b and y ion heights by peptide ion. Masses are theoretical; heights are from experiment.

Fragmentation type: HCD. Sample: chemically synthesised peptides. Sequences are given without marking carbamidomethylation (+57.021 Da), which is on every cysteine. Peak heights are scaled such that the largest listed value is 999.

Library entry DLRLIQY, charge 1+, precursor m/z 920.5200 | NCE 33
229.118 50 b2+
310.140 70 y2+
385.219 150 b3+
498.303 70 b4+
611.388 70 b5+
739.446 120 b6+
805.493 999 y6+

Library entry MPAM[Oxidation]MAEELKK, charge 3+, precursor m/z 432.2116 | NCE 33
147.113 659 y1+
194.650 50 y3++
229.101 40 b2+
259.171 10 y4++
275.208 460 y2+
300.138 220 b3+
323.692 20 y5++
388.292 350 y3+
424.731 60 y7++
447.173 999 b4+
498.249 120 y8++
517.334 330 y4+
533.767 150 y9++
578.214 190 b5+
582.294 360 y10++
646.377 440 y5+
649.251 50 b6+
717.414 390 y6+
778.293 10 b7+
848.455 360 y7+
995.490 150 y8+
1066.527 130 y9+

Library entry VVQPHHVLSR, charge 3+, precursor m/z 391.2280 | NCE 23
199.144 322 b2+
262.151 17 y2+
306.185 68 y5++
327.203 85 b3+
374.714 474 y6++
423.241 999 y7++
474.303 85 y4+
487.270 356 y8++
536.804 525 y9++
611.362 152 y5+
748.421 68 y6+
845.474 68 y7+

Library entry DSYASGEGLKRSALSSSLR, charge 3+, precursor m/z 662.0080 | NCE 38
175.119 328 y1+
203.066 98 b2+
288.203 33 y2+
366.130 82 b3+
437.167 33 b4+
462.267 33 y4+
488.780 33 y9++
549.299 82 y5+
552.828 65 y10++
609.370 33 y11++
637.881 344 y12++
662.383 65 y6+
702.402 82 y13++
730.913 410 y14++
733.420 49 y7+
774.429 999 y15++
809.947 852 y16++
820.452 164 y8+
891.479 180 y17++

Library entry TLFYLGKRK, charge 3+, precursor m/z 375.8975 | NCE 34
147.113 40 y1+
215.139 100 b2+
244.669 10 y4++
301.211 140 y5++
303.214 50 y2+
382.742 230 y6++
431.309 50 y3+
456.277 230 y7++
488.330 769 y4+
512.819 30 y8++
601.414 999 y5+
638.355 10 b5+
764.478 430 y6+
911.546 50 y7+

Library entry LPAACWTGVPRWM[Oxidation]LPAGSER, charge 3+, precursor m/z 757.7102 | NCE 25
175.119 74 y1+
211.144 203 b2+
282.181 167 b3+
353.218 130 b4+
513.249 111 b5+
616.305 55 y6+
658.332 518 y11++
707.867 55 y12++
736.377 999 y13++
786.901 518 y14++
800.376 55 b7+
828.413 37 b14++
879.941 648 y15++
956.466 74 b9+
959.956 666 y16++
995.475 500 y17++
1030.993 666 y18++
1062.504 37 y9+
1079.520 203 y19++

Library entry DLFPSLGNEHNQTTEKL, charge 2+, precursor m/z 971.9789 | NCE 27
229.118 200 b2+
260.197 90 y2+
376.187 80 b3+
389.239 30 y3+
490.287 40 y4+
591.335 40 y5+
635.805 10 y11++
673.356 10 b6+
692.347 40 y12++
735.863 30 y13++
784.389 999 y14++
833.436 40 y7+
857.923 240 y15++
906.432 40 b16++
914.465 50 y16++
970.495 50 y8+
1099.538 20 y9+
1110.521 20 b10+
1213.581 20 y10+
1270.602 100 y11+
1352.623 10 b12+
1383.686 20 y12+
1567.771 30 y14+

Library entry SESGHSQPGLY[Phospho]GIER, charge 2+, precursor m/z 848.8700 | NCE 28
175.119 80 y1+
304.162 30 y2+
474.267 60 y4+
498.194 220 b5+
585.226 130 b6+
668.806 120 y11++
697.317 70 y12++
713.285 430 b7+
717.297 70 y5+
740.833 220 y13++
887.402 100 y7+
980.443 30 b10+
984.455 999 y8+
1199.546 260 y10+
1522.621 20 b14+

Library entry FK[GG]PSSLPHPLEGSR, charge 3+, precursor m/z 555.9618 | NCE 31
175.119 20 y1+
319.172 50 y3+
329.680 60 y6++
390.214 170 b2+
398.209 30 y7++
446.735 140 y8++
448.215 40 y4+
503.277 30 y9++
504.767 10 b8++
546.793 60 y10++
561.299 30 y5+
574.298 40 b4+
590.309 80 y11++
638.836 999 y12++
658.352 480 y6+
661.330 10 b5+
759.905 10 y13++
774.414 50 b6+
795.411 70 y7+
871.467 20 b7+
892.464 519 y8+
1005.548 20 y9+
1092.580 30 y10+
1179.612 30 y11+